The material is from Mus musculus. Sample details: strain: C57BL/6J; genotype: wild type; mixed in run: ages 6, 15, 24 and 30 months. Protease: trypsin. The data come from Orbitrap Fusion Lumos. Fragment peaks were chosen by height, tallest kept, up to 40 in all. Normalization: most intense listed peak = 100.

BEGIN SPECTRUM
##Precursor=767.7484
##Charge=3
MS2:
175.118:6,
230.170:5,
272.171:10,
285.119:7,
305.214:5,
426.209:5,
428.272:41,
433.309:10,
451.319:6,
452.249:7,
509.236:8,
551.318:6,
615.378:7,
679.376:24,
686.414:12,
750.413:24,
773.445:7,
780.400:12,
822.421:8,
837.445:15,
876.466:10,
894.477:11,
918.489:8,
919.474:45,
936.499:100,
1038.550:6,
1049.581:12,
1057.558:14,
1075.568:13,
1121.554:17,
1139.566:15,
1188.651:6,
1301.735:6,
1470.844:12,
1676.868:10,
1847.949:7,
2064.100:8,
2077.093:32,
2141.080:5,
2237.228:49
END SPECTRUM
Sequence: (+304.21)-M(+15.99)VQASSQSLLPPAQDRPR, 0.99
Mass error: +0.1 ppm; Explained intensity: 66%; Bonds covered: 11 of 17; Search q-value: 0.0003; Protein match: Serine/arginine repetitive matrix protein 2 (Srrm2, Q8BTI8)
Labelled peaks: 175.118 y1, 272.171 y2, 428.272 y3, 936.499 y8, 1049.581 y9, 452.249 b1, 551.318 b2, 679.376 b3, 750.413 b4, 837.445 b5, 1139.566 b8, 822.421 y7-NH3, 918.489 y8-H2O, 919.474 y8-NH3, 615.378 b3-CH4SO, 686.414 b4-CH4SO, 773.445 b5-CH4SO, 1075.568 b8-CH4SO, 1121.554 b8-H2O, 1188.651 b9-CH4SO, 1301.735 b10-CH4SO, 509.236 internal PPAQD, 305.214 cleaved tag